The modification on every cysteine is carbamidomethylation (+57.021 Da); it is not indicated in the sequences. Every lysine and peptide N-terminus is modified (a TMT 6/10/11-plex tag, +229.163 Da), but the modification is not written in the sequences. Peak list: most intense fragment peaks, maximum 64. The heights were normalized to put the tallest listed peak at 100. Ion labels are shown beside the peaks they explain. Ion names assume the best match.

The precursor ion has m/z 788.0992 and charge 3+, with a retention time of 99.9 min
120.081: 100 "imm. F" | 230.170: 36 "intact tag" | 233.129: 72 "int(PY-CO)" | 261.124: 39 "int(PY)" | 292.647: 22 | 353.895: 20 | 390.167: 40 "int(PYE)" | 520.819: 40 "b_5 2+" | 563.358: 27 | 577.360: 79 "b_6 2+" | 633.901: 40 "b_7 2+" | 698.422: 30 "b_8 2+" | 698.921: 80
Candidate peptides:
1. NNKPQLLEPIPYEFMA 90%
Elemental formula: C104[13C]8H174N22[15N]2O29S
Calculated mass: 2361.2808 Da
Precursor error: -2.1 ppm
Intensity explained: 76%
Cleavages seen: 4 of 15
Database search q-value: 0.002
Taxon: Danio rerio
Precursor neutral mass: 2361.276 Da

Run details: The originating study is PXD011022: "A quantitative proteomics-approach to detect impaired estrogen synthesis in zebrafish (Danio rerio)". Source organism: Danio rerio. Conditions of this sample: material: liver; time: 21 days exposure. Proteins were proteolysed with trypsin. The experiment used Q Exactive as its mass spectrometer.